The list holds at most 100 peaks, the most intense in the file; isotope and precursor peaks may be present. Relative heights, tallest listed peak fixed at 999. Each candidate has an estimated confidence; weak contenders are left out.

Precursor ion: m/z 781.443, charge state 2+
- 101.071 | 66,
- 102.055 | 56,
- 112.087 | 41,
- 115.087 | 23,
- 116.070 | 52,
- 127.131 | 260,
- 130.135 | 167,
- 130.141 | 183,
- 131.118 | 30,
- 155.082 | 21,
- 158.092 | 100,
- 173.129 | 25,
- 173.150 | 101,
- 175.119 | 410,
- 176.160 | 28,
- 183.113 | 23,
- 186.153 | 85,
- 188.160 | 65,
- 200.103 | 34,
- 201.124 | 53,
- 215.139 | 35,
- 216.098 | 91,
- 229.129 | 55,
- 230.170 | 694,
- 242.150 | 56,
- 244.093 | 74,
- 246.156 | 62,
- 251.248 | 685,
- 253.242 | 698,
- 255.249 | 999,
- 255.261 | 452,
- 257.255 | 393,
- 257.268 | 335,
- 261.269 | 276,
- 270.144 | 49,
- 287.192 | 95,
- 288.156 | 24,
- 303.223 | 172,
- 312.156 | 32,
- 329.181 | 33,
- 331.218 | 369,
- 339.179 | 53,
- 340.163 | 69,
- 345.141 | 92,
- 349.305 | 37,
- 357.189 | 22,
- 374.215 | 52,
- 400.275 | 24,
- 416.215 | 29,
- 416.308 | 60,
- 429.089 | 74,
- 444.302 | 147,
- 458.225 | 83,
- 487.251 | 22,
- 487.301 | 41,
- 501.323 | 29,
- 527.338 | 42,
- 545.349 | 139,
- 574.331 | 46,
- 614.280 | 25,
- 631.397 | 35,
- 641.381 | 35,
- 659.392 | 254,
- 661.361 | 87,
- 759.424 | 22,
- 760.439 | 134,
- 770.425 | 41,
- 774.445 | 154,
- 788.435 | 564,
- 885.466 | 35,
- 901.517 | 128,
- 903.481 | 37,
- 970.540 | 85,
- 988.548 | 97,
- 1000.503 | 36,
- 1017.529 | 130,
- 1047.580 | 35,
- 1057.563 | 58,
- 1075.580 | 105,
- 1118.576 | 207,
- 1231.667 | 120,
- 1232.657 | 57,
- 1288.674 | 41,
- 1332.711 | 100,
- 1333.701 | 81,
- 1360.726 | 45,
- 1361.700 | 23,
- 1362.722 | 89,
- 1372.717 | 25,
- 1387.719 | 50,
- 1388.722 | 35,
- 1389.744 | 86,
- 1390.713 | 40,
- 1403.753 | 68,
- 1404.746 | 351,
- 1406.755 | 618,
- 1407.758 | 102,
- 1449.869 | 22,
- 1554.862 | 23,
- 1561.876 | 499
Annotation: imm. Q = 101.071; imm. E = 102.055; imm. R-NH3 = 112.087; reporter ion = 127.131; reporter ion = 130.135; reporter ion = 130.141; y1-NH3 = 158.092; y1 = 175.119; y2-NH3 = 229.129; tag ion = 230.170; y2 = 246.156; int(ISS-H2O) = 270.144; int(ISS) = 288.156; a1 = 303.223; int(LTN) = 329.181; b1 = 331.218; int(TNE) = 345.141; y3-NH3 = 357.189; y3 = 374.215; int(SSLQ) = 416.215; a2 = 416.308; b2 = 444.302; int(LTNE) = 458.225; y4 = 487.301; b3-H2O = 527.338; b3 = 545.349; y5 = 574.331; a4 = 631.397; b4-H2O = 641.381; b4 = 659.392; y6 = 661.361; a5 = 760.439; b5-H2O = 770.425; y7 = 774.445; b5 = 788.435; b6 = 901.517; y8 = 903.481; b7-H2O = 970.540; b7 = 988.548; y9-NH3 = 1000.503; y9 = 1017.529; b8-H2O = 1057.563; b8 = 1075.580; y10 = 1118.576; y11 = 1231.667; precursor = 1561.876
Proposed peptide: [TMT6plex]-TLTNEISSLQAR
Assignment confidence: 99%
Other possibilities: none found
Modified residues: a TMT 6/10/11-plex tag on the N-terminus | Calculated mass: 1560.8674 Da | Precursor neutral mass: 1560.871 Da

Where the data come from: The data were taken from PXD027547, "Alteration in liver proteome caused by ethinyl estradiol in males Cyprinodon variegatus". Organism of origin: Cyprinodon variegatus. Conditions of this sample: run type: fraction series; material: liver; sex: male; TMT mix: 5 ethinyl estradiol 100 ng/L pools and 5 solvent control (DMSO) pools; time: 7 days exposure. The peptides result from digestion with trypsin. Mass spectrometer: LTQ Orbitrap Elite.